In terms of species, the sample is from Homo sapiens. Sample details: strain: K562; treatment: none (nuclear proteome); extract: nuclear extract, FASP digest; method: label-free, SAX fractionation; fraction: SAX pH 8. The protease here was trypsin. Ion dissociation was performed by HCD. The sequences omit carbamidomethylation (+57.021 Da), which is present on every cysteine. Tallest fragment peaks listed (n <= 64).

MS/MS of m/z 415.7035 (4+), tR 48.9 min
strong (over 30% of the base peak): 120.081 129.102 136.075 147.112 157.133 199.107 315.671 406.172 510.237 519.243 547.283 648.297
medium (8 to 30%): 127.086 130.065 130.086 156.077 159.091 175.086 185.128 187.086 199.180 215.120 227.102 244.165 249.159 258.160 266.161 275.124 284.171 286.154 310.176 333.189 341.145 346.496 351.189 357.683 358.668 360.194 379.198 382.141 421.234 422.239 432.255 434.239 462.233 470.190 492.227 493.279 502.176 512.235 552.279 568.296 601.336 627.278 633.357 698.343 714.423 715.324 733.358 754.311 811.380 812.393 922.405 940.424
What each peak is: 147.11 y1 +K; 284.17 y2 +H; 421.23 y3 +H; 568.30 y4 +F; 811.38 y6 +NE; 940.42 y7 +E; 519.24 y8++ +P; 346.50 y8+++; 379.20 b3 +KSY; 510.24 b4 +M; 129.10 y1-H2O; 130.09 y1-NH3; 266.16 y2-H2O; 922.41 y7-H2O; 199.11 b2-NH3; 492.23 b4-H2O; 341.15 int(PEN); 382.14 int(SYM); 470.19 int(PENE); 754.31 int(PENEFH); 120.08 imm F; 136.08 imm Y
Proposed sequence: KSYMIPENEFHHK
Assignment confidence: firm
Modifications: none; Molecular formula: C75H110N20O21S; Bonds covered: 9 of 12; Protein match: THO complex subunit 2 (THOC2, Q8NI27); Order not shown by the fragments: K1-Y3, N8-E9